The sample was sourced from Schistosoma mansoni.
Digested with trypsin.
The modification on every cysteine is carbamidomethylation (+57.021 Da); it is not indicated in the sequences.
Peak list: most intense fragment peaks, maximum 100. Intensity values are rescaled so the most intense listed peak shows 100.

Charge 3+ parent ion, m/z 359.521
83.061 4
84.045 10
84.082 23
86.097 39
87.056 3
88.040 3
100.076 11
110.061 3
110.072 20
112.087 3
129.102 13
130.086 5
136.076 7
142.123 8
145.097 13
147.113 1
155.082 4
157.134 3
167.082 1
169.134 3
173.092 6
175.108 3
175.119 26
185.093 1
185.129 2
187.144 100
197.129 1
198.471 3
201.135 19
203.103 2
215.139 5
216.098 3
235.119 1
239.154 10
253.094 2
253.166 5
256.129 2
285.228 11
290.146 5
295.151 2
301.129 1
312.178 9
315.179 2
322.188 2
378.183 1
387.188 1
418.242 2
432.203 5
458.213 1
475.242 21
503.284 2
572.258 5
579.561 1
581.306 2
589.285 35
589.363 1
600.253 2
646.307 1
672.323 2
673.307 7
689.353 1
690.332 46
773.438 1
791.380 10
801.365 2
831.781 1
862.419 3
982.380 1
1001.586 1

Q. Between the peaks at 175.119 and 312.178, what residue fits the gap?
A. A difference of 137.059 is observed; it matches histidine (H), residue mass 137.059.

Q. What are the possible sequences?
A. TIATTNYHR - high

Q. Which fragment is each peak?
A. [(86.10, "L/I immonium"), (87.06, "N immonium"), (110.07, "H immonium"), (112.09, "R-NH3 immonium"), (136.08, "Y immonium"), (145.10, "AT-CO internal"), (155.08, "AT-H2O internal"), (157.13, "IA-CO internal"), (173.09, "AT internal"), (175.11, "TT-CO internal"), (175.12, "y1"), (185.09, "TT-H2O internal"), (185.13, "IA internal"), (187.14, "a2"), (197.13, "b2-H2O"), (203.10, "TT internal"), (215.14, "b2"), (216.10, "TN internal"), (301.13, "YH internal"), (312.18, "y2"), (387.19, "y6-H2O^2"), (458.21, "y3-NH3"), (475.24, "y3"), (572.26, "y4-NH3"), (589.29, "y4"), (672.32, "y5-H2O"), (673.31, "y5-NH3"), (690.33, "y5"), (791.38, "y6"), (862.42, "y7")]

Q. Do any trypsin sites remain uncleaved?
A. Missed sites: 0.

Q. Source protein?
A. SH2 domain-containing protein (A0A5K4F499), residues 806 to 814; the same sequence is also encoded elsewhere (other genes: 2).